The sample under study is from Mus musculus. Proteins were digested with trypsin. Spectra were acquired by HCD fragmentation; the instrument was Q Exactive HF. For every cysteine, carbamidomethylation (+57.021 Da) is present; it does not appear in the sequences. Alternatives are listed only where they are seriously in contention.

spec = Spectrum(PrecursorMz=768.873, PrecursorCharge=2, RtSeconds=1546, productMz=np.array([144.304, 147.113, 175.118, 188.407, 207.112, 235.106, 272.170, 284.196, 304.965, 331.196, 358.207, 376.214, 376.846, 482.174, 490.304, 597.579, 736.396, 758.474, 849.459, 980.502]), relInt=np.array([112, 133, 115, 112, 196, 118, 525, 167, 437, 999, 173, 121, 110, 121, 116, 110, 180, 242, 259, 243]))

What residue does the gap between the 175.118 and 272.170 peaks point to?
The spacing comes out at 97.052. That corresponds to proline (P), residue mass 97.053.

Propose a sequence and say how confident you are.
- AYANHMINNHVPR: very strong, 99%

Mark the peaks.
272.17,y2
849.46,y7
980.50,y8
207.11,a2
235.11,b2
175.12,y1

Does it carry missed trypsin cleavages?
Zero missed sites.

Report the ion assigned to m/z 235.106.
Peak at m/z 235.106, assigned b2: the first 2 residues (AY), charge 1+.